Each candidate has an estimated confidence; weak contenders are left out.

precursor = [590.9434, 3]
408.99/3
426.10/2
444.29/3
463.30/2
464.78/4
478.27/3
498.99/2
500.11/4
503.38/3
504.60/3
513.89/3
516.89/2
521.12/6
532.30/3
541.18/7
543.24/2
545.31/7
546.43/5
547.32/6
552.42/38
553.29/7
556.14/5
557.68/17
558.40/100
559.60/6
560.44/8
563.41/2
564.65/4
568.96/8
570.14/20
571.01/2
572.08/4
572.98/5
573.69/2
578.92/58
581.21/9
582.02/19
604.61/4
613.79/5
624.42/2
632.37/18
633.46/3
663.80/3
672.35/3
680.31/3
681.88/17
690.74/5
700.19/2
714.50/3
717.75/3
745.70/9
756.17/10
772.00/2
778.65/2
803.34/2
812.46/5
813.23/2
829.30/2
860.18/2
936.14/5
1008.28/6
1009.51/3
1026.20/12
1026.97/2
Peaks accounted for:
precursor-H3PO4 3+ 558.40
b11 2+ 570.14
y6 632.37
y13 2+ 681.88
b10 1026.20
b15 2+ 756.17
y11 2+ 581.21
y15 2+ or y7 745.70
y5 545.31
b12-H3PO4 2+ 564.65
b10-H3PO4 2+ 464.78
b4 408.99
y4 444.29
y6 iso1 633.46
y12 2+ 624.42
y10 2+ 516.89
b5-H3PO4 426.10
Rank 1: [Acetyl]-AS[Phospho]GADSKGDDLSTAILK
Est. probability: 0.99
Other possibilities: none close
Modified residues: acetylation on the N-terminus and phosphorylation on S2; Molecular formula: C70H120N19O32P; Theoretical neutral mass: 1769.8084 Da; Mass error: -0.0 ppm; Explained intensity: 43%; Backbone bonds with an ion: 9 of 16; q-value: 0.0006; Organism: Mus musculus; Order not shown by the fragments: A1-A4, G8-D10, A14-I15, L16-K17

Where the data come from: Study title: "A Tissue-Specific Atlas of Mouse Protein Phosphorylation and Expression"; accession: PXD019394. The sample was taken from Mus musculus. Sample conditions: run type: fraction series; material: testis; extract: phosphopeptides, SCX-IMAC enrichment; fraction: 3. The enzyme used for digestion was trypsin. The measurements used LTQ Orbitrap as the mass spectrometer and CID for fragmentation. Fragment m/z values are accurate only to about 0.5.